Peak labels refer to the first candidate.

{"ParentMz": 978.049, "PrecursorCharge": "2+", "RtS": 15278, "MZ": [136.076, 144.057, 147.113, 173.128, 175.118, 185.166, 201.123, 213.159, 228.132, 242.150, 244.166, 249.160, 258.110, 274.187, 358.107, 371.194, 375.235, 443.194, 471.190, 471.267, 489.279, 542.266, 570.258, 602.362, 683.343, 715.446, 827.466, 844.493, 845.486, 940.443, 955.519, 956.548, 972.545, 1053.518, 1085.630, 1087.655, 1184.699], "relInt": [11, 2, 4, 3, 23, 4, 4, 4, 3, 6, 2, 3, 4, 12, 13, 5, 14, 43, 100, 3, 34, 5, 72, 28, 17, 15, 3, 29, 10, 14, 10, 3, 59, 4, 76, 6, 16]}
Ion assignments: 175.118 [y1 +R] | 274.187 [y2 +V] | 375.235 [y3 +T] | 489.279 [y4 +N] | 602.362 [y5 +I] | 715.446 [y6 +L] | 844.493 [y7 +E] | 972.545 [y8 +Q] | 1085.630 [y9 +I] | 1184.699 [y10 +V] | 471.267 [y4-H2O] | 827.466 [y7-NH3] | 955.519 [y8-NH3] | 173.128 [int TV-CO] | 185.166 [int LV-CO] | 201.123 [int TV] | 213.159 [int LV] | 228.132 [int IN] | 242.150 [int IQ] | 258.110 [int QE] | 371.194 [int IQE]
Peptide call: [Acetyl]-LKC[Carbamidomethyl]VDLVIQELINTVR - 90%
Mods: acetylation on the N-terminus and carbamidomethylation on C3
Monoisotopic mass: 1954.0921 Da
Backbone bonds with an ion: 10 of 15
Protein match: Dynamin-2 (DNM2, P50570)
Location: 425-440
Neutral mass: 1954.083 Da
Residues whose order the peaks leave open: L1-L6

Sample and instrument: Source organism: Homo sapiens. Conditions of this sample: material: cell line; strain: OVSAHO. Fragmentation by HCD.